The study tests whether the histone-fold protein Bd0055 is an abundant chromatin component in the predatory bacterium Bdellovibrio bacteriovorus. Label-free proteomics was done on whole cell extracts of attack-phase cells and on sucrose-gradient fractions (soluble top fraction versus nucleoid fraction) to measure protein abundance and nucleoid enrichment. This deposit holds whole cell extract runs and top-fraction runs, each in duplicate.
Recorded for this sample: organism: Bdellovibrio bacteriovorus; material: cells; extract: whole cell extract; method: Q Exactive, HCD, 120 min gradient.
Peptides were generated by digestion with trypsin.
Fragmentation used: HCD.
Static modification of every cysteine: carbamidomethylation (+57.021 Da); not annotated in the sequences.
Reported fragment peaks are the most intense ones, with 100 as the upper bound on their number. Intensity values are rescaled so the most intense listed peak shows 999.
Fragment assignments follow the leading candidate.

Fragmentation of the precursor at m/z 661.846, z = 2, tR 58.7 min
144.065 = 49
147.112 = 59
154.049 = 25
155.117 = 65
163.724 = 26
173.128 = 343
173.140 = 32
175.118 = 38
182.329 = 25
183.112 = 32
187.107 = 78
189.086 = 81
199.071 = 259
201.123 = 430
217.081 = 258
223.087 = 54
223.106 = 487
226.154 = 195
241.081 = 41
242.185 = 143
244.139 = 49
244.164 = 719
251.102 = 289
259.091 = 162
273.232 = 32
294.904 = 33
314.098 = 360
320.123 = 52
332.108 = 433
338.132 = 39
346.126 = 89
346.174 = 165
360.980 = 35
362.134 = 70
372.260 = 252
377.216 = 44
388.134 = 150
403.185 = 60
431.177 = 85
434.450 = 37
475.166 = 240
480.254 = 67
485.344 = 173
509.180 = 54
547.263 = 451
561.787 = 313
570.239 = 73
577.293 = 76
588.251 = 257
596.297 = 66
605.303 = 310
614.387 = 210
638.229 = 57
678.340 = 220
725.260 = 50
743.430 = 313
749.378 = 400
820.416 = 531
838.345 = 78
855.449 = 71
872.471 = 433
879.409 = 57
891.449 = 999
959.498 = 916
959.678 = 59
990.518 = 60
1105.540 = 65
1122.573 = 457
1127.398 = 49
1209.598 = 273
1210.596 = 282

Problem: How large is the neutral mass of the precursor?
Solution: It is 1321.677 Da, since (m/z − 1.00728) × 2 gives that value.

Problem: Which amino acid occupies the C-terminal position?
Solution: Lysine, K.

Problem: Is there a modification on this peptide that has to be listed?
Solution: No, none.

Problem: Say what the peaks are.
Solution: 147.112 (y1 +K); 244.164 (y2 +P); 372.260 (y3 +K); 485.344 (y4 +L); 614.387 (y5 +E); 743.430 (y6 +E); 872.471 (y7 +E); 959.498 (y8 +S); 480.254 (y8^2+); 1122.573 (y9 +Y); 561.787 (y9^2+); 1209.598 (y10 +S); 605.303 (y10^2+); 201.123 (b2 +LS); 838.345 (b7); 226.154 (y2-H2O); 855.449 (y7-NH3); 1105.540 (y9-NH3); 596.297 (y10-H2O^2+); 183.112 (b2-H2O); 346.174 (b3-H2O); 173.128 (a2); 189.086 (internal SE-CO); 199.071 (internal SE-H2O); 217.081 (internal SE); 223.106 (internal SY-CO); 241.081 (internal EE-H2O); 242.185 (internal LK); 251.102 (internal SY); 259.091 (internal EE); 320.123 (internal SYS-H2O); 338.132 (internal SYS); 346.126 (internal SEE); 388.134 (internal EEE); 475.166 (internal SEEE); 1210.596 (y10 iso1)

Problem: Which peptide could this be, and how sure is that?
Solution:
#1 LSYSEEELKPK [0.99]